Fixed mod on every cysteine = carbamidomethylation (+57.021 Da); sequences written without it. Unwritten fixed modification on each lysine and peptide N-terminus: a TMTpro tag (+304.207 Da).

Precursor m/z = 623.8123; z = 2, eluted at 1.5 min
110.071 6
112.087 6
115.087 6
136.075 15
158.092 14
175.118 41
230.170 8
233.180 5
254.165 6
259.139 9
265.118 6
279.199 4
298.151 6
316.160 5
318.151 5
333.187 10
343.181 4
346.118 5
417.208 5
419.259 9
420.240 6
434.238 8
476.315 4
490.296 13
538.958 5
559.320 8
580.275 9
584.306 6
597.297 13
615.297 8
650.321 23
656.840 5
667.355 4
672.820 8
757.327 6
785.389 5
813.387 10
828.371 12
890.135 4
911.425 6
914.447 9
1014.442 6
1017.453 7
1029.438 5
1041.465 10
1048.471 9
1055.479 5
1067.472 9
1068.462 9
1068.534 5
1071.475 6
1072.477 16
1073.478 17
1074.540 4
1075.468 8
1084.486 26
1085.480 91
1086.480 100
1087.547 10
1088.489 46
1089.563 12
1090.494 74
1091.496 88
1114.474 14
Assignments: 112.087 = immonium R-17; 136.075 = immonium Y; 158.092 = y1-17; 175.118 = y1; 259.139 = y2-17; 316.160 = y3-17; 333.187 = y3; 417.208 = y4-17; 419.259 = b1; 434.238 = y4; 490.296 = b2; 580.275 = y5-17; 597.297 = y5; 615.297 = precursor-17(2+); 650.321 = b3; 757.327 = y6; 785.389 = a4; 813.387 = b4; 828.371 = y7; 914.447 = b5; 1055.479 = b7-17
Assignment: NACYTGTR
Probability correct: 0.99
PTMs: only the fixed ones | Elemental formula: C45[13C]7H84N14[15N]2O17S | Theoretical neutral mass: 1245.6097 Da | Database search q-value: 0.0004 | From protein: Plexin-B2 (PLXNB2, O15031) | Measured neutral mass: 1245.610 Da

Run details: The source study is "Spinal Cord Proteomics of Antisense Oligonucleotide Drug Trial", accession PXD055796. The sample was sourced from Homo sapiens. Conditions of this sample: run type: fraction series; material: spinal cord tissue; extract: high-pH reversed-phase peptide fraction; fraction: 60. Protease: trypsin. Acquisition details: instrument Orbitrap Astral, fragmentation HCD.